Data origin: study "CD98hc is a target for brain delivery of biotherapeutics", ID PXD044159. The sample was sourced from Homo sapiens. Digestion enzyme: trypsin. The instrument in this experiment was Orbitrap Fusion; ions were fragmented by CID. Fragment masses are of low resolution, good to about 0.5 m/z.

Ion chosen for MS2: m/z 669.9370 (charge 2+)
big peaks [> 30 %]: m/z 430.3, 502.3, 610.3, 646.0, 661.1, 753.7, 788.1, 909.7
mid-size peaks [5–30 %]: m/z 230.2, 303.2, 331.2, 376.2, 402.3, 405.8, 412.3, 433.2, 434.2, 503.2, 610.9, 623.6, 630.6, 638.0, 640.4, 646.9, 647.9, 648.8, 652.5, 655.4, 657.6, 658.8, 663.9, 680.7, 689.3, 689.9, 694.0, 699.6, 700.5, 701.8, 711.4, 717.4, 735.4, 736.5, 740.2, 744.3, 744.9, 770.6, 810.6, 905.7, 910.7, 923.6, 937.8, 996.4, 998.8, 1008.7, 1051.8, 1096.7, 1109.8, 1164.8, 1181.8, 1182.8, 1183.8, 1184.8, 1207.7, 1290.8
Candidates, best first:
- (tmt)-TVPLAVLQLR (99%)
Mods: a TMT 6/10/11-plex tag on the N-terminus | Backbone bonds with an ion: 8 of 9 | From protein: Receptor-type tyrosine-protein phosphatase beta (PTPRB, P23467) | Protein's organism: Homo sapiens | Precursor neutral mass: 1337.859 Da | Order not shown by the fragments: P3-L4
Peak labels:
m/z 303.2: a1
m/z 331.2: b1
m/z 402.3: a2
m/z 412.3: b2-H2O
m/z 430.3: b2
m/z 640.4: b4
m/z 661.1: precursor-H2O++
m/z 699.6: y6
m/z 711.4: b5
m/z 810.6: b6
m/z 905.7: b7-H2O
m/z 909.7: y8
m/z 910.7: y8 isotope
m/z 923.6: b7
m/z 1008.7: y9
m/z 1051.8: b8
m/z 1164.8: b9